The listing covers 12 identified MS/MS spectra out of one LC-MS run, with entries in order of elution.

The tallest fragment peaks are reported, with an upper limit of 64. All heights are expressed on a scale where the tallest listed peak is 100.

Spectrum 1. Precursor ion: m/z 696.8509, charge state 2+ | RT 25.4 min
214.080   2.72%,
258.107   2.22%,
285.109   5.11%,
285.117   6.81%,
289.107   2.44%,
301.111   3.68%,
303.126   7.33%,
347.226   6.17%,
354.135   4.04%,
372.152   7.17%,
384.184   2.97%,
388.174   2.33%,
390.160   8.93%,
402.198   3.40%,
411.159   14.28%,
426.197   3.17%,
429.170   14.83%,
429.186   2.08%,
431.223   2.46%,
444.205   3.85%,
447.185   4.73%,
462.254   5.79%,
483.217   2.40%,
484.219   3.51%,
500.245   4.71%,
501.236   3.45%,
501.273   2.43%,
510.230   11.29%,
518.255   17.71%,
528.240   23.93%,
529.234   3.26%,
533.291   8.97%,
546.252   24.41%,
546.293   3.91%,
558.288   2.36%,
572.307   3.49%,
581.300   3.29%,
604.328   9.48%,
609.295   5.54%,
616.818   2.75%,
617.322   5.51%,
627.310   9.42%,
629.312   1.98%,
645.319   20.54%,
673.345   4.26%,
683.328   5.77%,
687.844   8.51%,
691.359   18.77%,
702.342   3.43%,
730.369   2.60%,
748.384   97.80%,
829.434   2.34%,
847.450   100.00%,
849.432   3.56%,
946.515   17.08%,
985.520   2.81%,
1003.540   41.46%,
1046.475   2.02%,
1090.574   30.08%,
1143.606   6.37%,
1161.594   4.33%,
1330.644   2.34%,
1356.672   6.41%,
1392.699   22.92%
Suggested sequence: SGSASGVVGSAADSLK (confidence 99%)
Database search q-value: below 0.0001
Precursor neutral mass: 1391.687 Da
Order not fixed by the main ion series: S1-S3, S14-K16
Assignments:
847.450: y9+
748.384: y8+
1003.540: y11+
1090.574: y12+
546.252: b7+
528.240: b7-H2O+
1392.699: precursor+
645.319: b8+
691.359: y7+
518.255: a7+
946.515: y10+
429.170: b6-H2O+
604.328: y6+
627.310: b8-H2O+
533.291: y5+
390.160: b5+
687.844: precursor-H2O++
303.126: b4+
372.152: b5-H2O+
285.117: b4-H2O+
1143.606: y13-H2O+
347.226: y3+
462.254: y4+
617.322: a8+
447.185: b6+
1161.594: y13+
673.345: y7-H2O+
572.307: y13-H2O++
702.342: b9+
581.300: y13++
985.520: y11-H2O+
214.080: b3-H2O+
730.369: y8-H2O+
829.434: y9-H2O+
258.107: int. AAD
1046.475: b13+

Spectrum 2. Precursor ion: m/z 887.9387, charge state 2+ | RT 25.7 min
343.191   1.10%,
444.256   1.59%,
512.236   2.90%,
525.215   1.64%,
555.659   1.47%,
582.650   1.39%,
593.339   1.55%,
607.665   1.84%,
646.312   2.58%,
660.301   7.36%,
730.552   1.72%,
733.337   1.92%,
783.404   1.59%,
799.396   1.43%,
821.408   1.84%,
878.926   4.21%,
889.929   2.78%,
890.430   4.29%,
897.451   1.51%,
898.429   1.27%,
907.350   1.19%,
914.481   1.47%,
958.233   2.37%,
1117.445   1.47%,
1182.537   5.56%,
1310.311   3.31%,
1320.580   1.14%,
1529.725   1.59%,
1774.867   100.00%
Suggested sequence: AALLSHSSFGASDSPTAR (confidence 90%)
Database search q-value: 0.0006
Precursor neutral mass: 1773.863 Da
Order not fixed by the main ion series: A1-S5, S7-F9, G10-A11, D13-S14, P15-T16, A17-R18
Assignments:
1774.867: precursor+
660.301: y13++
1182.537: y12+
878.926: precursor-H2O++
646.312: y6+
733.337: y7+
444.256: y4+
1529.725: b16+
593.339: b6+
914.481: b9+

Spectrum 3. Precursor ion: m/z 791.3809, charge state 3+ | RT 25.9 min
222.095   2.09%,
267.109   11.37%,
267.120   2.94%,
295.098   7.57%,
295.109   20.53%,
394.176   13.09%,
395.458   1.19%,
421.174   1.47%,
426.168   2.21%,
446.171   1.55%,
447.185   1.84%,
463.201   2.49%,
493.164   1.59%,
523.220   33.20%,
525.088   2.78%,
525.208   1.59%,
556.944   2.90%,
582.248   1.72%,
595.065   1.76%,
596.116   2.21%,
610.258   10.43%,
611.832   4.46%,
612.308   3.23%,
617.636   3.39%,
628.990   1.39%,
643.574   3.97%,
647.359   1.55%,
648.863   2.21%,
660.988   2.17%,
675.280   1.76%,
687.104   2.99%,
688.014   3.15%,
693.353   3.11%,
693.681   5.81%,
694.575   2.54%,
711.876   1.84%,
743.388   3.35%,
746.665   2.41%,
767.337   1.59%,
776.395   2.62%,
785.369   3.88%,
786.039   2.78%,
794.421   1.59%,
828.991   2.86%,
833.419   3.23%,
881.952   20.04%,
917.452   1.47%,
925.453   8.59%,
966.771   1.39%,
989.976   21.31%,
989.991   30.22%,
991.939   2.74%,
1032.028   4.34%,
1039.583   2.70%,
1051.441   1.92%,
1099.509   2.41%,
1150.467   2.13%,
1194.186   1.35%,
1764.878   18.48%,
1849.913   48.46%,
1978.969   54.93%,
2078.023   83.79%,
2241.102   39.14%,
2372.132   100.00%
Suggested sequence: MYVESPNEEAPRPVQNQLDR (confidence 99%)
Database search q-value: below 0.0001
Precursor neutral mass: 2371.121 Da
Order not fixed by the main ion series: P11-D19
Assignments:
2372.132: precursor+
2078.023: y18+
1978.969: y17+
1849.913: y16+
2241.102: y19+
523.220: b4+
989.976: y17++
295.109: b2+
881.952: y15++
394.176: b3+
610.258: b5+
925.453: y16++
611.832: y10++
785.369: precursor-H2O+++
833.419: y14++
267.120: a2+
776.395: y13++
1099.509: b19++
1150.467: b10+
711.876: y12++
647.359: y11++

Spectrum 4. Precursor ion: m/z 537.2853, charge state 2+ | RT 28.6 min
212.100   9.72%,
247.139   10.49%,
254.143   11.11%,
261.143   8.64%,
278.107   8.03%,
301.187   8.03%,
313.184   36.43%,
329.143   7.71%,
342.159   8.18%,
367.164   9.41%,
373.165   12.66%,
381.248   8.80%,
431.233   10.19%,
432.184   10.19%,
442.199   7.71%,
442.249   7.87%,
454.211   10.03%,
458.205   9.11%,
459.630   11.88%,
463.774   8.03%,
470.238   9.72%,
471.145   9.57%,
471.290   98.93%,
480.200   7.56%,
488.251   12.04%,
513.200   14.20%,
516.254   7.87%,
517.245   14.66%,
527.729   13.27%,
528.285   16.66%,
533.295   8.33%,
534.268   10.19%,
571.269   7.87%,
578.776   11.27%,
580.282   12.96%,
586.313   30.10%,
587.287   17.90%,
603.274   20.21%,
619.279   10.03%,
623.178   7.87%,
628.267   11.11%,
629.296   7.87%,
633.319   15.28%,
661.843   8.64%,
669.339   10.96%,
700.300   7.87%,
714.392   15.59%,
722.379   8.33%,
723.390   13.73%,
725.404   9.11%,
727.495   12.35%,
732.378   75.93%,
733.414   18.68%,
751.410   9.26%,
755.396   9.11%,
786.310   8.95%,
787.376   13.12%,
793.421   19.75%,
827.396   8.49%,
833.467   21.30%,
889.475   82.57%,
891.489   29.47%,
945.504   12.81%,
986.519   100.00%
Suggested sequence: SPGVFDPNIK (confidence 90%)
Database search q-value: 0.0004
Precursor neutral mass: 1072.556 Da
Order not fixed by the main ion series: G3-F5, P7-K10
Assignments:
986.519: y9+
471.290: y4+
889.475: y8+
586.313: y5+
603.274: b6+
528.285: precursor-H2O++
488.251: b5+
470.238: b5-H2O+

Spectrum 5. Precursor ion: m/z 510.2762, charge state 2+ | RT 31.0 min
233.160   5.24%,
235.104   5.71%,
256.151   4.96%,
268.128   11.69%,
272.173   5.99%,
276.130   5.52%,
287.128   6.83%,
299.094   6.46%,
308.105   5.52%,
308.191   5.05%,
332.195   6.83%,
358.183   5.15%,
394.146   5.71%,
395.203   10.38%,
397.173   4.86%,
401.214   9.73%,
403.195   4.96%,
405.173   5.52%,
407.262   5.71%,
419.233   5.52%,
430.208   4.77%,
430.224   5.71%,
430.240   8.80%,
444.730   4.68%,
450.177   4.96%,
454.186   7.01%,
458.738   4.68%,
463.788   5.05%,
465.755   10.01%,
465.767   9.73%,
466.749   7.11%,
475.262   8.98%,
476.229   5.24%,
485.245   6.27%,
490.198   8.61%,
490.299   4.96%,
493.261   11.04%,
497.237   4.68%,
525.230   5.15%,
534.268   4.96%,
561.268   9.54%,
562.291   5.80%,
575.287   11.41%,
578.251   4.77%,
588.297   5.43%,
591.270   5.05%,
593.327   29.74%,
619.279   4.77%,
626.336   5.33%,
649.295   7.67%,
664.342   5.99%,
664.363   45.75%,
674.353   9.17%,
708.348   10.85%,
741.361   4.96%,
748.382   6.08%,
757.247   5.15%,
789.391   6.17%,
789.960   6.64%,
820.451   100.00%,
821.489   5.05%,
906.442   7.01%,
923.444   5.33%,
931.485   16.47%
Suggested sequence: AQGVADAFLK (confidence 90%)
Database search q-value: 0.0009
Precursor neutral mass: 1018.538 Da
Order not fixed by the main ion series: A1-Q2, G3-V4, D6-A7, F8-K10
Assignments:
820.451: y8+
664.363: y6+
593.327: y5+
931.485: y9-NH3+
465.755: y9-H2O++
332.195: int. AFL
407.262: y3+
525.230: b6-NH3+

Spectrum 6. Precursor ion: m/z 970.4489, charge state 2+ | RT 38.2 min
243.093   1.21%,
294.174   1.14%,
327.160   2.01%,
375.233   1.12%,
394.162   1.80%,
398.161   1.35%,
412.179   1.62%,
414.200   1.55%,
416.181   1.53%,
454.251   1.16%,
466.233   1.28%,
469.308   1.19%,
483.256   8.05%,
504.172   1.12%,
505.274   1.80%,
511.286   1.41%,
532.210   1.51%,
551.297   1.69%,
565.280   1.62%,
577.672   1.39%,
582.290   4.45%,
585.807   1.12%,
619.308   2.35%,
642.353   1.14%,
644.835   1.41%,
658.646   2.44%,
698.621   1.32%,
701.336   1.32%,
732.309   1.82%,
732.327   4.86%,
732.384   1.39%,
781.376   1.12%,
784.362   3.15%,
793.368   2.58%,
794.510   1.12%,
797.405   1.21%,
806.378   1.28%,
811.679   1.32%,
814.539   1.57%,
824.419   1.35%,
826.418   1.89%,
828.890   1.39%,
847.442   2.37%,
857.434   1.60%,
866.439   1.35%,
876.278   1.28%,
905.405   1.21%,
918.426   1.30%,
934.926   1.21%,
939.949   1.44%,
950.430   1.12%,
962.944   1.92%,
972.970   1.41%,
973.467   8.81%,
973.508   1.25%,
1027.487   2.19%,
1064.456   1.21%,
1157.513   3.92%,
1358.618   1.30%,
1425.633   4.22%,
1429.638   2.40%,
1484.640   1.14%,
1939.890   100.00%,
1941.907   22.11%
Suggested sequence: APDAGVAMAM[Oxidation]YNLDESIR (confidence 85%); or APDAGVAM[Oxidation]AMYNLDESIR (confidence 5%)
Positional isomers that this scan does not fully resolve.
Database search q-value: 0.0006
Precursor neutral mass: 1938.883 Da
Order not fixed by the main ion series: P2-D3, M8-A9, M10-N12, D14-E15, S16-R18
Assignments for the leading candidate:
1939.890: precursor+
582.290: b7+
784.362: b9+
793.368: y14++
1429.638: y12+
619.308: y5+
412.179: b5+
732.384: y6+
828.890: y15++
1358.618: y11+
934.926: y17++
375.233: y3+

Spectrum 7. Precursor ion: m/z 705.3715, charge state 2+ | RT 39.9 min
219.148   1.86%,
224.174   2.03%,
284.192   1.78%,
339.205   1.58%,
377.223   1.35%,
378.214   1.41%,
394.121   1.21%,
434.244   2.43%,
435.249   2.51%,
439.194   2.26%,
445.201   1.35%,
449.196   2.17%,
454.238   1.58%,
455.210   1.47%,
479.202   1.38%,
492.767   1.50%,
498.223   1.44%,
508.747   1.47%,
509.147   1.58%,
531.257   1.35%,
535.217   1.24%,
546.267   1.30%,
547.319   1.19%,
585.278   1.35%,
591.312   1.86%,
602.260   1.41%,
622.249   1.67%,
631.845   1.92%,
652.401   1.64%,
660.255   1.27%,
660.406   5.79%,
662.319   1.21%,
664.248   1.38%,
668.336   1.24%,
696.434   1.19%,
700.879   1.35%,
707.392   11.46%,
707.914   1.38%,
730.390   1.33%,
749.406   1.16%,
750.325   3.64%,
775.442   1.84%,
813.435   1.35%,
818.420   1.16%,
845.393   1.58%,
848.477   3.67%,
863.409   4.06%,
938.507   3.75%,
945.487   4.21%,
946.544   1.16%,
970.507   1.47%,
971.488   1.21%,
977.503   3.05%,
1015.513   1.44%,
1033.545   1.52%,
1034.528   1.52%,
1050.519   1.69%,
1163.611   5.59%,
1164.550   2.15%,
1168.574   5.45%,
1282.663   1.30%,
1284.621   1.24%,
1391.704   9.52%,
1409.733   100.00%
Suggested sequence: KLDDYDLIGMVK (confidence 99%)
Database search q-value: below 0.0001
Precursor neutral mass: 1408.728 Da
Order not fixed by the main ion series: K1-L2, V11-K12
Assignments:
1409.733: precursor+
660.406: y6+
1168.574: y10+
863.409: b7+
938.507: y8+
750.325: b6+
434.244: y4+
1164.550: b10+
224.174: b2-H2O+
775.442: y7+
339.205: b3-H2O+
454.238: b4-H2O+
845.393: b7-H2O+
455.210: b4-NH3+
508.747: b9-NH3++
1015.513: b9-H2O+
377.223: y3+
547.319: y5+

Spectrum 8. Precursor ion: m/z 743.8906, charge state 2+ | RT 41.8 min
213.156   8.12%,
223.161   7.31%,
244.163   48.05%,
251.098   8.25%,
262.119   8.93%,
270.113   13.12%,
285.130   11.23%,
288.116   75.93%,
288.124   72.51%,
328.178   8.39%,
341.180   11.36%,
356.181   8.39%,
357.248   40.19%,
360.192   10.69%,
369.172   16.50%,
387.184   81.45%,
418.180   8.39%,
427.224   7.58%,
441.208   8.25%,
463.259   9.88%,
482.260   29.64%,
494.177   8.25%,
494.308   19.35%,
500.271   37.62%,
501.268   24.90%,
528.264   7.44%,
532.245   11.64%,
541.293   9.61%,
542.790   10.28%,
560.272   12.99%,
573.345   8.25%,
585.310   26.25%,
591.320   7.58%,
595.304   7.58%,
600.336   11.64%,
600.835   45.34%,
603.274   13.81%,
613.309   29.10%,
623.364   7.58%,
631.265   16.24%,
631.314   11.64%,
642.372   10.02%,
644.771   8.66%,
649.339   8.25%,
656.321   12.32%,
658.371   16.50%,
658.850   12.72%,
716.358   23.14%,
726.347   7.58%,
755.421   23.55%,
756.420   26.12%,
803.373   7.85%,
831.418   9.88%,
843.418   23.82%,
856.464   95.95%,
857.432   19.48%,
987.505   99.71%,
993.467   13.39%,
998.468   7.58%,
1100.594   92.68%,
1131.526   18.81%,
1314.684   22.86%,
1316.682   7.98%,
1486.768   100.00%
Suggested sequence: TADVLMTNFHLPK (confidence 99%)
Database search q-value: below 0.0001
Precursor neutral mass: 1485.767 Da
Order not fixed by the main ion series: T1-A2, N8-F9, P12-K13
Assignments:
1486.768: precursor+
987.505: y8+
856.464: y7+
1100.594: y9+
387.184: b4+
288.116: b3+
244.163: y2+
357.248: y3+
500.271: b5+
482.260: b5-H2O+
613.309: b6-H2O+
755.421: y6+
1314.684: y11+
494.308: y4+
369.172: b4-H2O+
993.467: b9+
270.113: b3-H2O+
600.336: y10++
631.314: b6+
262.119: int. NF
649.339: y11-NH3++
591.320: y10-H2O++

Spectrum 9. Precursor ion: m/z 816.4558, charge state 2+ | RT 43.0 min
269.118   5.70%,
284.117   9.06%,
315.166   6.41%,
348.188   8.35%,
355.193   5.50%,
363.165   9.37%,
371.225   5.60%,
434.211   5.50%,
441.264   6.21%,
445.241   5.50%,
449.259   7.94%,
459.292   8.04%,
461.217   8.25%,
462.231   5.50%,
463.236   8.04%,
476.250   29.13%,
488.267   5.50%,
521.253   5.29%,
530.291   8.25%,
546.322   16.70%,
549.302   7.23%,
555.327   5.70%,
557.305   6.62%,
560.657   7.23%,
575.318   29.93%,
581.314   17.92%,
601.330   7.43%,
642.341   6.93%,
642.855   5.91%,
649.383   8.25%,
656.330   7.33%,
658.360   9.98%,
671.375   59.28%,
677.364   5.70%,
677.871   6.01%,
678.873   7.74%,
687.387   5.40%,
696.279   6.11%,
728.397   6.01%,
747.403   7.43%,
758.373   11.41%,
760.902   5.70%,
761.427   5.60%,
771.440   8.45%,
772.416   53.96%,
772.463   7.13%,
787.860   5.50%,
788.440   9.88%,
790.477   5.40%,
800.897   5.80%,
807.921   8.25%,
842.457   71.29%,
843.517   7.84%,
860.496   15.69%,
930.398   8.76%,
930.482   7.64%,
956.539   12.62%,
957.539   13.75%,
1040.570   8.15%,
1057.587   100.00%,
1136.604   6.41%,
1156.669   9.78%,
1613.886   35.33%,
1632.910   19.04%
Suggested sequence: LFSGAVTLATPDQLAK (confidence 90%)
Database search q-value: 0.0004
Precursor neutral mass: 1630.897 Da
Order not fixed by the main ion series: L1-S3, G4-A5, L8-A9, P11-D12, Q13-K16
Assignments:
1057.587: y10+
671.375: y6+
772.416: y7+
575.318: b6+
476.250: b5+
860.496: b9+
957.539: y9+ iso1
956.539: y9+
658.360: b7-H2O+
1156.669: y11+
363.165: int. FSGA
771.440: b8-H2O+
348.188: b3+
1040.570: b11-H2O+
459.292: y4+
557.305: b6-H2O+
315.166: int. SGAV
677.871: y14-NH3++
642.855: y13++
677.364: y14-H2O++

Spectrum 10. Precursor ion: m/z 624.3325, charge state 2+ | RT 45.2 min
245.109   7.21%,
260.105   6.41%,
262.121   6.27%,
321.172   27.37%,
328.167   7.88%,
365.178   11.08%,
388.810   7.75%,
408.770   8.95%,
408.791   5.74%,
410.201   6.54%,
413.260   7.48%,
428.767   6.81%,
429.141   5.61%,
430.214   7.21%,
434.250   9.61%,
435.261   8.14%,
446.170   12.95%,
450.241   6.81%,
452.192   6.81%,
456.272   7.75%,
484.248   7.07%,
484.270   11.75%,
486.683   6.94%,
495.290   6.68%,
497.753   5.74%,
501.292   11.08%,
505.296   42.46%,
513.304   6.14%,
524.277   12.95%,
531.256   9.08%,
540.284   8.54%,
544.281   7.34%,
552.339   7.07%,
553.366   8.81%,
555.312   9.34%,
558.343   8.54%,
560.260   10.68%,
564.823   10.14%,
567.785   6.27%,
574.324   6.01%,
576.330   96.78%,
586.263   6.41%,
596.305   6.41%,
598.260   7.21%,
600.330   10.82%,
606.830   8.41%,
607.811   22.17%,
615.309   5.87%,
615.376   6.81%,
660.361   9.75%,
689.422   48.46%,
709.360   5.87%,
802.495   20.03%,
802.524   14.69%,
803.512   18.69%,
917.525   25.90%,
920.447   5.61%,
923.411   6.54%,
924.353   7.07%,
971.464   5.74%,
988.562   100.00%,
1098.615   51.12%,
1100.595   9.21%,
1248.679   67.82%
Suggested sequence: MQADLLAALSSK (confidence 99%)
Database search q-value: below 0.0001
Precursor neutral mass: 1246.650 Da
Order not fixed by the main ion series: M1-Q2, S10-K12
Assignments:
988.562: y10+
576.330: y6+
1098.615: y11-H2O+
689.422: y7+
505.296: y5+
321.172: y3+
917.525: y9+
802.495: y8+
446.170: b4+
434.250: y4+
260.105: b2+
429.141: b4-NH3+

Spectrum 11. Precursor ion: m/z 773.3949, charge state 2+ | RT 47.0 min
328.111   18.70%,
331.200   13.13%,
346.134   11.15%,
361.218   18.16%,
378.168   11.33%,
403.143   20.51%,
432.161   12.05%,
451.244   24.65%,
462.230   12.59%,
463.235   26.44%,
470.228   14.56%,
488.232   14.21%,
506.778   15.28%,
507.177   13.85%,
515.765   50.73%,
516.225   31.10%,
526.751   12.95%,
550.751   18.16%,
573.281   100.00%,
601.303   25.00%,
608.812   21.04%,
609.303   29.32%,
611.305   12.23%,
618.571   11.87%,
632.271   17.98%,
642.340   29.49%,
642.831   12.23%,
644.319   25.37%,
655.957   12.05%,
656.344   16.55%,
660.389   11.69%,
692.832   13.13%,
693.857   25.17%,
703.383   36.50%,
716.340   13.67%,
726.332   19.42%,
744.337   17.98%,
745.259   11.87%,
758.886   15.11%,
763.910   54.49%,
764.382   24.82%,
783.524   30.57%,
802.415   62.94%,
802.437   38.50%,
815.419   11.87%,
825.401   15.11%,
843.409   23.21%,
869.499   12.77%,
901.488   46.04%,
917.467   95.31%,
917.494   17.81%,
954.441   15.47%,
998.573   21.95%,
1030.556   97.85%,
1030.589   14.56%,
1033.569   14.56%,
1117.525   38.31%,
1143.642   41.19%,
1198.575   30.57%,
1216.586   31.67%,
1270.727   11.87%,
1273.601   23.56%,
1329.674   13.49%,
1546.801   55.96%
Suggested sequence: TEDGLLDVQLSMPK (confidence 90%)
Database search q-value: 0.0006
Precursor neutral mass: 1544.775 Da
Order not fixed by the main ion series: T1-G4, Q9-L10, S11-K14
Assignments:
1030.556: y9+
917.467: y8+
1143.642: y10+
802.437: y7+
703.383: y6+
516.225: b5+
764.382: precursor-H2O++
843.409: b8+
403.143: b4+
726.332: b7-H2O+
328.111: b3-H2O+
744.337: b7+
954.441: b9-NH3+
506.778: y9-H2O++
825.401: b8-H2O+
488.232: a5+
716.340: a7+
462.230: y4+
611.305: b6-H2O+

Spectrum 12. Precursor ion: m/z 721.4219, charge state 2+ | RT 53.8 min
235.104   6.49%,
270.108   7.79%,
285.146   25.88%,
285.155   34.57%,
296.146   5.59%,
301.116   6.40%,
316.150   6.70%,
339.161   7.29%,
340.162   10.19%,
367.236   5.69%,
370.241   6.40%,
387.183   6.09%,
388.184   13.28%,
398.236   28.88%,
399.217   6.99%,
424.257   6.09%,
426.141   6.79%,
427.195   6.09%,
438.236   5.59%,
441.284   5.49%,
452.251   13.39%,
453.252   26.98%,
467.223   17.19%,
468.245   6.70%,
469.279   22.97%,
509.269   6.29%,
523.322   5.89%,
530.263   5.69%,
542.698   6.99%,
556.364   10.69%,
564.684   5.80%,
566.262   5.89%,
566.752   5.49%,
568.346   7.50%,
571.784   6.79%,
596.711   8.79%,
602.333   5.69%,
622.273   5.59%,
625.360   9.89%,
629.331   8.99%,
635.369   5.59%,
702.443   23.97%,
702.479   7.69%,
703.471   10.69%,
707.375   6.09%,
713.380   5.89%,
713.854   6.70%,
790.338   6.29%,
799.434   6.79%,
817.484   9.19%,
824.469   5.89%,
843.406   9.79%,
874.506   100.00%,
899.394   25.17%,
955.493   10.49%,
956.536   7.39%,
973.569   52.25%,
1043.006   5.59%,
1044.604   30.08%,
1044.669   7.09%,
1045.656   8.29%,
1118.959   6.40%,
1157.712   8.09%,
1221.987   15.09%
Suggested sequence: GLNIAVGDPLFVVK (confidence 90%)
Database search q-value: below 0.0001
Precursor neutral mass: 1440.829 Da
Order not fixed by the main ion series: G1-N3, P9-K14
Assignments:
874.506: y8+
973.569: y9+
285.155: b3+
1044.604: y10+
398.236: b4+
702.443: y6+
469.279: b5+
452.251: b5-NH3+
625.360: b7+
817.484: y7+
1157.712: y11+
270.108: int. GDP
568.346: b6+
956.536: y9-NH3+
370.241: a4+
441.284: a5+

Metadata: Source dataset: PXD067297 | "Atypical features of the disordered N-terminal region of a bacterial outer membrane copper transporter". The specimen is from Caulobacter vibrioides NA1000. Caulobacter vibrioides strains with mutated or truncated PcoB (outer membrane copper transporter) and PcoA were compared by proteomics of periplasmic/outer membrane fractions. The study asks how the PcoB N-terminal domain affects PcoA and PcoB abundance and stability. Conditions of this sample: strain: NA1000; medium: PYE. Digested with trypsin. Run on timsTOF Pro.